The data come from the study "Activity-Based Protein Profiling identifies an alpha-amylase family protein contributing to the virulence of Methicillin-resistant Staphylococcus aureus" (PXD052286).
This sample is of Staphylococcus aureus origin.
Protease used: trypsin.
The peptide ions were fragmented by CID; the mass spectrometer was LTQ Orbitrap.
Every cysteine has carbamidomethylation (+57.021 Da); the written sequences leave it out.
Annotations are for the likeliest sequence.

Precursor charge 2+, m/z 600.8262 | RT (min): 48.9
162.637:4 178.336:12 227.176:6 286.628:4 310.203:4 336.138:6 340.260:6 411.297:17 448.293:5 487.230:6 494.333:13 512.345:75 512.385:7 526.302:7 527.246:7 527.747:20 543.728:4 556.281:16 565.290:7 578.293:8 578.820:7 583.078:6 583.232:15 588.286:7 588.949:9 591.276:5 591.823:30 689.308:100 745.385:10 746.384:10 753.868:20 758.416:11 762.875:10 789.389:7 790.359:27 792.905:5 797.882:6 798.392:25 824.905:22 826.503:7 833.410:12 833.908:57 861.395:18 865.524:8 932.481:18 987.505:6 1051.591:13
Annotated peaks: 227.176: b2 | 336.138: y2 | 340.260: b3 | 411.297: b4 | 494.333: b5-H2O | 512.345: b5 | 591.823: p-H2O^2 | 689.308: y5 | 790.359: y6 | 861.395: y7 | 865.524: b8 | 1051.591: b9
Assignment: IIIATPQQWM (prob. 99%)
Formula: C56H89N13O14S
Theoretical neutral mass: 1199.6373 Da
Matched intensity: 45%
Taxon: Staphylococcus aureus
Peptide ends: one end was not made by the enzyme
Residues the ladder does not order: P6-Q8